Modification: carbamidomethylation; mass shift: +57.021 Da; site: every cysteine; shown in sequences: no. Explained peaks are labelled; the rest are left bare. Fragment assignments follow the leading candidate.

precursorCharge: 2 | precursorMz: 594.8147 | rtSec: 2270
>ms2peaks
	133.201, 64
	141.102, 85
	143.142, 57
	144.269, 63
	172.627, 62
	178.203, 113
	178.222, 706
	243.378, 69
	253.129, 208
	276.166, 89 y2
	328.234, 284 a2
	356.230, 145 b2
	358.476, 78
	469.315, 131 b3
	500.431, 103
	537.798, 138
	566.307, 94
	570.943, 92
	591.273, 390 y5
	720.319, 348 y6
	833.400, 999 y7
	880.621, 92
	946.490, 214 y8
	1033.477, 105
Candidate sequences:
- K[+114.0429]LLEGEETR (very strong)
Mods: a diglycine remnant of ubiquitin on K1 | Calculated mass: 1187.6146 Da | Share of listed intensity explained: 55% | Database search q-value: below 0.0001 | Order not shown by the fragments: G5-E7, T8-R9

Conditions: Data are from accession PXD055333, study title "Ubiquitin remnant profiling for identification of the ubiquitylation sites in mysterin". Biological source: Homo sapiens. Experimental condition: strain: HEK293T; material: cells; genotype: mysterin RING finger mutant (H4014N) overexpression; extract: K-ε-GG ubiquitin remnant peptide enrichment. Protease used: trypsin. Peptides were fragmented with HCD and the spectra were recorded on Orbitrap Fusion Lumos.